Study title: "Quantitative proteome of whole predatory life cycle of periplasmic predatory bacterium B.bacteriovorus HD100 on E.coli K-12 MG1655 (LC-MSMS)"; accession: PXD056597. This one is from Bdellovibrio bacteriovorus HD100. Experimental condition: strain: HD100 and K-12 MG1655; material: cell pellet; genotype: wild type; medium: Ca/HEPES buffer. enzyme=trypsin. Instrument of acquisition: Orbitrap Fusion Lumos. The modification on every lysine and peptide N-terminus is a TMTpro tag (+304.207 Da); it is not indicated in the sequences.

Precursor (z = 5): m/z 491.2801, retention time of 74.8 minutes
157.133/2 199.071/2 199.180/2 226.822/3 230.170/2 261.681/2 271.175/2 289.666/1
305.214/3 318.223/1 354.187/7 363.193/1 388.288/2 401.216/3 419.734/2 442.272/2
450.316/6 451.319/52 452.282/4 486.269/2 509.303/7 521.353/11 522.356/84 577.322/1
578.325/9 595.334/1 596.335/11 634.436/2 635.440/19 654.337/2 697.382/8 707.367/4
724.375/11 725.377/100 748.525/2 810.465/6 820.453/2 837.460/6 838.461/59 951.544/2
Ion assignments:
451.319  y1 +K
442.272  b1 +H
271.175  b2^2+ +V
401.216  b4^2+ +ME
486.269  b6^2+ +LG
305.214  cleaved tag
Candidates:
1. HVMELGIPNMHPELVK, probability 0.65
2. something else, probability 0.35
Measured neutral mass: 2451.364 Da